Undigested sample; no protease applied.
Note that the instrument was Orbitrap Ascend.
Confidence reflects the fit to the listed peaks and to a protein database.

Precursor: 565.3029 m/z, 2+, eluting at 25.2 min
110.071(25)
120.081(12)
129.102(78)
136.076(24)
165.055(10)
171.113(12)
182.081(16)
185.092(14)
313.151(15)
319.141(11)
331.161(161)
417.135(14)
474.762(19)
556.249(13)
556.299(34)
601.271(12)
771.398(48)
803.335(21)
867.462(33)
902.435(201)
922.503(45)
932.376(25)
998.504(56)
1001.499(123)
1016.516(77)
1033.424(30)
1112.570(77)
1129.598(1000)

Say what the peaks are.
110.071: Imm-H
556.299: y4+
771.398: y6+
867.462: b7+
902.435: y7+
998.504: b8+
1001.499: y8+
1129.598: p+

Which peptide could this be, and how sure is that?
KVMSQRHMI - 99%
Probable co-eluting peptide: PTESDAPNHY (2+), giving y1+ 182.081, y2+ 319.141, y5+ 601.271, y7+ 803.335, y8+ 932.376, y9+ 1033.424